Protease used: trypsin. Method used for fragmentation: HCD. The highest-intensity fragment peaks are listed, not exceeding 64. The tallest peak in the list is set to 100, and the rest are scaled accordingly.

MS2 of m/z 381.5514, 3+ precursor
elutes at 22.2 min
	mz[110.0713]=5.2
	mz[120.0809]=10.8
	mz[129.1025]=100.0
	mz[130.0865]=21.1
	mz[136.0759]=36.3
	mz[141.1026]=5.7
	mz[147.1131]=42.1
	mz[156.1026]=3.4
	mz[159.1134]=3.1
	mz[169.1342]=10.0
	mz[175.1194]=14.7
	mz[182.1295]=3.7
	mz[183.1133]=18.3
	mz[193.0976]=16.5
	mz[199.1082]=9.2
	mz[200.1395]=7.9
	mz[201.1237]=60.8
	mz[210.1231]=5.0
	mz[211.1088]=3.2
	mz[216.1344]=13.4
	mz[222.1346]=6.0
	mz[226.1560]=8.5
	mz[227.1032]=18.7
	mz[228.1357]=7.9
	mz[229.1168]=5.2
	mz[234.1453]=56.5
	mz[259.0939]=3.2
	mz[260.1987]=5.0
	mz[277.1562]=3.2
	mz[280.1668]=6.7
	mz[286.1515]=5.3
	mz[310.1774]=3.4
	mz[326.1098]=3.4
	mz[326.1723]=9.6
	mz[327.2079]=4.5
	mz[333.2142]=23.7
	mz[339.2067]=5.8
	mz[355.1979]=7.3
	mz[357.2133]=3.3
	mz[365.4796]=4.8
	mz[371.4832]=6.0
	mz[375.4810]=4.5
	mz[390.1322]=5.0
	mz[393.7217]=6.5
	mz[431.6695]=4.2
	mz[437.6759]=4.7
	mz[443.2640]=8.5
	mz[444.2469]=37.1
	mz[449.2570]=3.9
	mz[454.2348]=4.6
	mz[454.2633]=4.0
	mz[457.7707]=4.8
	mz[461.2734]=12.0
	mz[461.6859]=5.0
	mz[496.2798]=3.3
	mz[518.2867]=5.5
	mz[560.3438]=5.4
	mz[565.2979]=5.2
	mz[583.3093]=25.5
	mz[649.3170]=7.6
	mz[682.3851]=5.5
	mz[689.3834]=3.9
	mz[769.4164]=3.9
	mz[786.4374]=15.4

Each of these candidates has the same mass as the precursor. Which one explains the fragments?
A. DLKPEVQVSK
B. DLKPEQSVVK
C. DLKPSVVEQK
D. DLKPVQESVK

The answer is A.

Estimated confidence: almost certain
Ion assignments: y1-18 129.1025; a2 201.1237; y2 234.1453; y1 147.1131; y4-17 444.2469; b5 583.3093; y3 333.2142; y1-17 130.0865; internal-PE 227.1032; y7 786.4374; y2-18 216.1344; y4 461.2734; internal-PEV 326.1723; internal-PE-28 199.1082; internal-KP 226.1560; y4-18 443.2640; internal-VQ 228.1357; internal-VQ-28 200.1395; internal-KPE 355.1979; y7^2 393.7217; y4-18^2 222.1346; b3-18 339.2067; b6 682.3851; y5 560.3438; b2 229.1168; b5-18 565.2979; y8^2 457.7707; b4 454.2633; y6 689.3834; y8-17^2 449.2570; y7-17 769.4164; b3 357.2133; b2-18 211.1088